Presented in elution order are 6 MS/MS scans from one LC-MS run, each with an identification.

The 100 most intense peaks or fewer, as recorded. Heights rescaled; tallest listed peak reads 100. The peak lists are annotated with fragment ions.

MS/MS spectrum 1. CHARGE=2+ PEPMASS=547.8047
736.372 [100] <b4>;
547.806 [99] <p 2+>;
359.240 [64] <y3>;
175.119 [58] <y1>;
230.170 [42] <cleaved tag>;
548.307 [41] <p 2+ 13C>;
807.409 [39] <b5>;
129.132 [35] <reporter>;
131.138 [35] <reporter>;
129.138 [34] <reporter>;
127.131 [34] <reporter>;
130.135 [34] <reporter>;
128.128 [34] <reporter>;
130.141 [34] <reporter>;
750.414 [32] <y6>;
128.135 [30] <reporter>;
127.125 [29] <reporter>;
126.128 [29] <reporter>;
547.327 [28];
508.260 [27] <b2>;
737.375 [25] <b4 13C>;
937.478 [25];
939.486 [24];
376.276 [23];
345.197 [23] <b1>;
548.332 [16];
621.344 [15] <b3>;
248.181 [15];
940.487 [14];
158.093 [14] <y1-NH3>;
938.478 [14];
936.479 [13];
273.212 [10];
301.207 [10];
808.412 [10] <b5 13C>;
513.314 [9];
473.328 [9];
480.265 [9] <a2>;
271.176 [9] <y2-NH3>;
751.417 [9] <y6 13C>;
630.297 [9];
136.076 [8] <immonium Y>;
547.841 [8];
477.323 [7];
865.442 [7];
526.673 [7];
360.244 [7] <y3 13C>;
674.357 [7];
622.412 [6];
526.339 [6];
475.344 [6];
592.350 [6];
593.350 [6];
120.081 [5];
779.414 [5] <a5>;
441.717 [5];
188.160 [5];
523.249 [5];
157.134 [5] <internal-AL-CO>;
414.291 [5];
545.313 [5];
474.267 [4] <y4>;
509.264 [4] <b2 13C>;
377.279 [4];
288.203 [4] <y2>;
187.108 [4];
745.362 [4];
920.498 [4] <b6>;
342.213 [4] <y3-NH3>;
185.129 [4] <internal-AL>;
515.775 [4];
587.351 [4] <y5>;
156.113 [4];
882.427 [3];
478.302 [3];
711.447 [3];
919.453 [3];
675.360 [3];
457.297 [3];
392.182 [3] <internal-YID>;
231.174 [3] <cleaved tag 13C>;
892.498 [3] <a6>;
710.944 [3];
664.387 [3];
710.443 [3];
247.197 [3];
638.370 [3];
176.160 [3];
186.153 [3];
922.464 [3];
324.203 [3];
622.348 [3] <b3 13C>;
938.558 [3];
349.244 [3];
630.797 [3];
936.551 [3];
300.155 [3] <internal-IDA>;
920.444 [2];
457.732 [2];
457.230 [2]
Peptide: [TMT6plex]-DYIDALR - 99%
Modified residues: a TMT 6/10/11-plex tag on the N-terminus; Chemical formula: C46[13C]4H80N11[15N]O15; Observed mass: 1093.595 Da; Residues the ladder does not order: none

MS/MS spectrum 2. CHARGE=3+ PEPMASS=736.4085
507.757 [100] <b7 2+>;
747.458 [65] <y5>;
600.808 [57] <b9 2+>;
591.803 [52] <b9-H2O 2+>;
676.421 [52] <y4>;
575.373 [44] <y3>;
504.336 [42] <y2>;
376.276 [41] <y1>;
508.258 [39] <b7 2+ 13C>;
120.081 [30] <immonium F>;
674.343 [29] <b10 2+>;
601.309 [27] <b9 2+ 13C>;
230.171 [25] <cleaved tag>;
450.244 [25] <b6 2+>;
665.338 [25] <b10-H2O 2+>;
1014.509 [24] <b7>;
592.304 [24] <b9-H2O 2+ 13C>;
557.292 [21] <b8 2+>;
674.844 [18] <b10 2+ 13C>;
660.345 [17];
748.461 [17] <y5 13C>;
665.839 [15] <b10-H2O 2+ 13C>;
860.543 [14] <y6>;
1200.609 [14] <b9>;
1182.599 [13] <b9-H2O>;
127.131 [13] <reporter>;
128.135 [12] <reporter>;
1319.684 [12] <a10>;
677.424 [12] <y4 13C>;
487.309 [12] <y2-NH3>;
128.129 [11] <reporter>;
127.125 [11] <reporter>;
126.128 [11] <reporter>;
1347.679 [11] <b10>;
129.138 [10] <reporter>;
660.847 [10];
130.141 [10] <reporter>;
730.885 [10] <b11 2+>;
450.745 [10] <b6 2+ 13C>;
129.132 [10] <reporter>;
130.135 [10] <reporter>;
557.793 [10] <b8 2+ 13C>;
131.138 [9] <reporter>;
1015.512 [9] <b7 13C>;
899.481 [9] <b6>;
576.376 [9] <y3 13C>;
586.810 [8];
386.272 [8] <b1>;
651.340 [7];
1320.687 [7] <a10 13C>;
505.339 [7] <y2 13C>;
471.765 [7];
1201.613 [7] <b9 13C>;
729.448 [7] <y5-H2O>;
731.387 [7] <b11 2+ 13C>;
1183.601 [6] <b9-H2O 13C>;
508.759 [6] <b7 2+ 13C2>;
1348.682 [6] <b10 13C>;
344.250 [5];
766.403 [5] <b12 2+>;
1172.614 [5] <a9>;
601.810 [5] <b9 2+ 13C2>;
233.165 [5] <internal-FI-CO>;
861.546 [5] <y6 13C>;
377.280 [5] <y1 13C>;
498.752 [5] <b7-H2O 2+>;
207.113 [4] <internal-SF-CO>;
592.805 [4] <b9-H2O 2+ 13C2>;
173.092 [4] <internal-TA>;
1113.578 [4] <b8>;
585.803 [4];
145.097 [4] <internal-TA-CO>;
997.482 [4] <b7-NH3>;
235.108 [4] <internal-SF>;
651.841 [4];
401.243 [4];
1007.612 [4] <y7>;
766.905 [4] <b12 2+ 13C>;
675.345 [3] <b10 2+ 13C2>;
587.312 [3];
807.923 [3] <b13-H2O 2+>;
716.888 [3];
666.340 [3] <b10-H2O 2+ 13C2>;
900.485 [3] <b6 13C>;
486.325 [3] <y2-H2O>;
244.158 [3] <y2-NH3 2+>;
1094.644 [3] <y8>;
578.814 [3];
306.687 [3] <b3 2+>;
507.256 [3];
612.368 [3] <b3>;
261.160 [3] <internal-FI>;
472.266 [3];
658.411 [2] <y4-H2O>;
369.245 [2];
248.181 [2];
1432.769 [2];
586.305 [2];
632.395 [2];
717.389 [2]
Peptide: [TMT6plex]-RPETADDVSFIATAQK[TMT6plex] - 99%
Modified residues: a TMT 6/10/11-plex tag on the N-terminus and a TMT 6/10/11-plex tag on K16; Chemical formula: C91[13C]8H161N23[15N]2O31; Observed mass: 2206.204 Da; Residues the ladder does not order: P2-E3, T4-D6

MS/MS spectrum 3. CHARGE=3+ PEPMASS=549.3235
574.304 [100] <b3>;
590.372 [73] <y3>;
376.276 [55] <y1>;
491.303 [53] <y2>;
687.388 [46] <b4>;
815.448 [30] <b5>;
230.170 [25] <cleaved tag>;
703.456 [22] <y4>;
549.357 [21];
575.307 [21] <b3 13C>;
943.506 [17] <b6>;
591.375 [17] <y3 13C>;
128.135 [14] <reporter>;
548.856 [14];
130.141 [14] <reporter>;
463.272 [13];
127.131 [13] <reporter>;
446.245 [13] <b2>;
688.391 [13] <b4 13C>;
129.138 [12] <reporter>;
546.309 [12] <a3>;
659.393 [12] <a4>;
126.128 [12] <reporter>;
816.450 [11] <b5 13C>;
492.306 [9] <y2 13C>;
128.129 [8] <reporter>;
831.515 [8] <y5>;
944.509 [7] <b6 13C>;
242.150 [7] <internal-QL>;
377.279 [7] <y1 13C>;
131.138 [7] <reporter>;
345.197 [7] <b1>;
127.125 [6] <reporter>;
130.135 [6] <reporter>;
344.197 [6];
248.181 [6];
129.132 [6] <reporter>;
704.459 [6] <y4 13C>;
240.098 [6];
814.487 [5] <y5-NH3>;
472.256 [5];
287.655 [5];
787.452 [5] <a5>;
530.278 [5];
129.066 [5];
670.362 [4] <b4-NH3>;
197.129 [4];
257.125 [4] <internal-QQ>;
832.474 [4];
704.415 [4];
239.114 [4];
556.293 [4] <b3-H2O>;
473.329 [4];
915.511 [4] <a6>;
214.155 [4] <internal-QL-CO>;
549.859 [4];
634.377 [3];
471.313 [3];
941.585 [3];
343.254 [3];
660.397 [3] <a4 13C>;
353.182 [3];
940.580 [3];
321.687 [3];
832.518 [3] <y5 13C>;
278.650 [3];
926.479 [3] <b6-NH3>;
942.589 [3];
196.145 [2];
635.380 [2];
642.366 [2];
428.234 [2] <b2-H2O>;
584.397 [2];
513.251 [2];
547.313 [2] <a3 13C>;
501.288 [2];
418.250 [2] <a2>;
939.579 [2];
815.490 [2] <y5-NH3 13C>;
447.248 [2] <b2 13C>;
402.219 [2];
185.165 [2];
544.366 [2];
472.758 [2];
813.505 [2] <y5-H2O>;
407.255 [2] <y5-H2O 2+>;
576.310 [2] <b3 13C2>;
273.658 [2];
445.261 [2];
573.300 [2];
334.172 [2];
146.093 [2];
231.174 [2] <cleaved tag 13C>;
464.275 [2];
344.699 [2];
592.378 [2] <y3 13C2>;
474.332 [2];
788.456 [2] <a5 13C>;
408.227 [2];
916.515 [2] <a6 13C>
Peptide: [TMT6plex]-DTQLQQIVDK[TMT6plex] - 99%
Modified residues: a TMT 6/10/11-plex tag on the N-terminus and a TMT 6/10/11-plex tag on K10; Chemical formula: C66[13C]8H126N16[15N]2O23; Observed mass: 1644.949 Da; Residues the ladder does not order: none

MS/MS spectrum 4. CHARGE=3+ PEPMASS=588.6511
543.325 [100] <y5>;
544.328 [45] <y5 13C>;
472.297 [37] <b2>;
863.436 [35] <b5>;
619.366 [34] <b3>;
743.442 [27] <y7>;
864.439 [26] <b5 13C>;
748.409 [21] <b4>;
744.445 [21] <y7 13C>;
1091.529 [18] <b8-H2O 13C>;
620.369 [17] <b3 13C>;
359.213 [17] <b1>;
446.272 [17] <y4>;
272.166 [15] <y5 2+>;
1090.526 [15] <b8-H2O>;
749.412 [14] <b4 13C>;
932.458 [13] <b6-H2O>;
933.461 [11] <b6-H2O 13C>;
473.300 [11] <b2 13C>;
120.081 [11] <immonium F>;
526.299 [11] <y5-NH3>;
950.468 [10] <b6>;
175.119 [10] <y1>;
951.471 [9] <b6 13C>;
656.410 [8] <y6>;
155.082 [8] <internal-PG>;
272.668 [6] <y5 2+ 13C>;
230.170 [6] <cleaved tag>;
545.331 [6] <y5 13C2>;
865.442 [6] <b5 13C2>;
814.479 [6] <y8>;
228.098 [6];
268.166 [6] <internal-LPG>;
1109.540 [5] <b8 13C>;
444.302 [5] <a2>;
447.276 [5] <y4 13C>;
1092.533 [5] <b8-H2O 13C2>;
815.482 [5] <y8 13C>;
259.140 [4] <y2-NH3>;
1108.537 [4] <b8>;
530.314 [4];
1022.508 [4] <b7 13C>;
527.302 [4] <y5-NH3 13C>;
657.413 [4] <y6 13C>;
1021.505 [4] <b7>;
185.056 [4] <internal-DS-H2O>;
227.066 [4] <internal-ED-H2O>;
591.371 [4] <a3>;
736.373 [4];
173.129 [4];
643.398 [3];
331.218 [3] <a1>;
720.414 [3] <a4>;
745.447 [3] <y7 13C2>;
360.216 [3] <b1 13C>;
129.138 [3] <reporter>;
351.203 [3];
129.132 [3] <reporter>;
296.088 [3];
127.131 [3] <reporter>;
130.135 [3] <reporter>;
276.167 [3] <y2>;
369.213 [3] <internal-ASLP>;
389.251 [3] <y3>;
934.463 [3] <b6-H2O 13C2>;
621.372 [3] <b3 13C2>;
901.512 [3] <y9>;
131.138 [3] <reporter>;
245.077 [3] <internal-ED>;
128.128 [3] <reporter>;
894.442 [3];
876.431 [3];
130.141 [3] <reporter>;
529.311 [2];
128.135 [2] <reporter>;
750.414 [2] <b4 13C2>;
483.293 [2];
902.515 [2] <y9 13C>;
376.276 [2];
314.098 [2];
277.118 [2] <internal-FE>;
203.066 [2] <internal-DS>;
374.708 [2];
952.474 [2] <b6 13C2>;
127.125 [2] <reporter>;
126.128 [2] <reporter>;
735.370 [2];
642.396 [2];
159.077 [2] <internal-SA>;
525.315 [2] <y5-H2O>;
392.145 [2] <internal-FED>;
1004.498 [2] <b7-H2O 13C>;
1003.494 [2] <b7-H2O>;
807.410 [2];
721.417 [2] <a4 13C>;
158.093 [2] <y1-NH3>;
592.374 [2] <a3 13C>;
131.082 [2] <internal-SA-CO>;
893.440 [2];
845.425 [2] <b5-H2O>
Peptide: [TMT6plex]-EIFEDSASLPGLTR - 99%
Modified residues: a TMT 6/10/11-plex tag on the N-terminus; Chemical formula: C75[13C]4H127N18[15N]O26; Observed mass: 1762.931 Da; Residues the ladder does not order: none

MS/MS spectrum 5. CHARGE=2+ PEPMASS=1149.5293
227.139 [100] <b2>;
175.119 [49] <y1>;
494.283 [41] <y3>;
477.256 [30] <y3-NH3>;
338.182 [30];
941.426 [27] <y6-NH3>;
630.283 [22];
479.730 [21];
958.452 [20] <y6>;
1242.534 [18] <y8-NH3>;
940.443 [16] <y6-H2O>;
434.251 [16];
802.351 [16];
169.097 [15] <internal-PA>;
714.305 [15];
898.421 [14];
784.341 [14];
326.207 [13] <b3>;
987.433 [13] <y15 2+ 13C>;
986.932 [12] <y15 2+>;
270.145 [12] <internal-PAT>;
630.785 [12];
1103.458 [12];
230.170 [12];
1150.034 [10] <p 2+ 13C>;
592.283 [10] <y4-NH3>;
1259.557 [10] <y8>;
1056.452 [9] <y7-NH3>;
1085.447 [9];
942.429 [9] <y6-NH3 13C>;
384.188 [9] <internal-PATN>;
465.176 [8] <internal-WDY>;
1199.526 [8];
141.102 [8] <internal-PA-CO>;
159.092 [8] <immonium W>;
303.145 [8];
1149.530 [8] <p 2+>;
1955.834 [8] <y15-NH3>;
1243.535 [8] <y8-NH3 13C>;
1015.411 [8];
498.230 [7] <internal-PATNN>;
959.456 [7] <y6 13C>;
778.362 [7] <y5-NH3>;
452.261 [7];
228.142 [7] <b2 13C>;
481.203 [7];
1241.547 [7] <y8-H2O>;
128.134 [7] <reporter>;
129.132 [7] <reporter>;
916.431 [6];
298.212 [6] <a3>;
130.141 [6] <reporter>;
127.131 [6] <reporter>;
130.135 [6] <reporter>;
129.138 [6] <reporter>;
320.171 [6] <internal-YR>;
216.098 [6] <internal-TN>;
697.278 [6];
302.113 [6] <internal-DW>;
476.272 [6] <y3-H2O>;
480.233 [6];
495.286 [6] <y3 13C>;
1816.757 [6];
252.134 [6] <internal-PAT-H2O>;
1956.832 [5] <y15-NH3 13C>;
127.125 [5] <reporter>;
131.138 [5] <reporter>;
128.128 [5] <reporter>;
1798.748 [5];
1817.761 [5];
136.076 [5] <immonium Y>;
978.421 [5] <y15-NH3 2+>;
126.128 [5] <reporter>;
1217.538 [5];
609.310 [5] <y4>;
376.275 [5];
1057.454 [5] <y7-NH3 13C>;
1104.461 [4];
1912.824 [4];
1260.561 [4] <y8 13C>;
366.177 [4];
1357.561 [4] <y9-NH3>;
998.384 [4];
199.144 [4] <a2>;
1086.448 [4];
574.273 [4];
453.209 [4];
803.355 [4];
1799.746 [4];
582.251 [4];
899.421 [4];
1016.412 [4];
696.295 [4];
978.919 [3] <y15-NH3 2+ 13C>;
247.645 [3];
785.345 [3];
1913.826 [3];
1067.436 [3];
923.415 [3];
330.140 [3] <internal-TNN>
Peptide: [Acetyl]-ALVPATNNTDWDYWDYRR - 99%
Modified residues: acetylation on the N-terminus; Chemical formula: C104H144N28O32; Observed mass: 2297.044 Da; Residues the ladder does not order: A1-L2, P4-D10, W11-D12, Y13-W14, Y16-R17

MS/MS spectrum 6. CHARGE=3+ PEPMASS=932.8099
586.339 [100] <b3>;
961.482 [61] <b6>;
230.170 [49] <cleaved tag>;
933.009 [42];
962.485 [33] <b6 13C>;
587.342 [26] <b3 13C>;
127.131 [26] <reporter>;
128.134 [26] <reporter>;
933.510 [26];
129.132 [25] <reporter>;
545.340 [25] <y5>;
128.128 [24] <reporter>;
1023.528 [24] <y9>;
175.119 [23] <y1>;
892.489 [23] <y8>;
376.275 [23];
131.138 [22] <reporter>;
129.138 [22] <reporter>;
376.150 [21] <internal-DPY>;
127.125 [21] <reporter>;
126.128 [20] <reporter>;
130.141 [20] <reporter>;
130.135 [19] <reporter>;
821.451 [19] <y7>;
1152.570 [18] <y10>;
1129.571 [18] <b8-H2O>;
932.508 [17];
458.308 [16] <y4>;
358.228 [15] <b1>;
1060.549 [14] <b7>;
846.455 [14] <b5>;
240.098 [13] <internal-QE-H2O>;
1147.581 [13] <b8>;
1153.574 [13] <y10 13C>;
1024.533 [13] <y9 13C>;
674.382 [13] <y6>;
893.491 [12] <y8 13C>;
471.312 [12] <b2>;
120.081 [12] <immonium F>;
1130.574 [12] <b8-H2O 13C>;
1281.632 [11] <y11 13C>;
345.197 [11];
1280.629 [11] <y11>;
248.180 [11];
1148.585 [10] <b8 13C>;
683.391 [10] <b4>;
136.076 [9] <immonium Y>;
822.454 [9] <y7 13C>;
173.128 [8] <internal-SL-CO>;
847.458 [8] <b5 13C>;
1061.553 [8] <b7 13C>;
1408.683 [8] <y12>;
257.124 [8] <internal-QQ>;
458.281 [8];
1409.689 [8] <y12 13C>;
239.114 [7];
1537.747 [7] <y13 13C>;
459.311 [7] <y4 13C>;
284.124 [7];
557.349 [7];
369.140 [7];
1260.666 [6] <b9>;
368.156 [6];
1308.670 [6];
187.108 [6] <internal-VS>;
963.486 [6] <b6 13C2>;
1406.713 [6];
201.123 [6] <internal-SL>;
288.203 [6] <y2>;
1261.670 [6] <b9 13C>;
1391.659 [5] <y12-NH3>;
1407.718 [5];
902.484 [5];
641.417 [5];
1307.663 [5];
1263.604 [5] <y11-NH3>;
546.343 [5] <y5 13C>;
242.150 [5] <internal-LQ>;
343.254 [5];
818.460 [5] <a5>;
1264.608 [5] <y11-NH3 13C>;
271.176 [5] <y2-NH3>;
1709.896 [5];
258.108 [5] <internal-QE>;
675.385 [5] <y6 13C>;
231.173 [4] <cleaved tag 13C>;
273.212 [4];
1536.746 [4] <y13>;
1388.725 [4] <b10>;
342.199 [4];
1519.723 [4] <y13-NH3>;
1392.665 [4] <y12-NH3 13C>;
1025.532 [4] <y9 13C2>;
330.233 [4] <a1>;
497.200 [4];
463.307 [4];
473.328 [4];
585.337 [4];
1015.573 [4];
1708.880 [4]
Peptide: [TMT6plex]-QLDPYDVSLQQQEMAFESGLLR - 99%
Modified residues: a TMT 6/10/11-plex tag on the N-terminus; Chemical formula: C120[13C]4H195N30[15N]O40S; Observed mass: 2795.408 Da; Residues the ladder does not order: G19-L20

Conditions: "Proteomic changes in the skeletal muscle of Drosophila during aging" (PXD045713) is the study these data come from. The sample derives from Drosophila melanogaster. The sample: run type: fraction series; strain: w1118; material: thorax (skeletal muscle), male; mixed conditions: age 1 week and 8 weeks; fraction: 13. Digest: trypsin. Spectra from Orbitrap Fusion, fragmentation method HCD.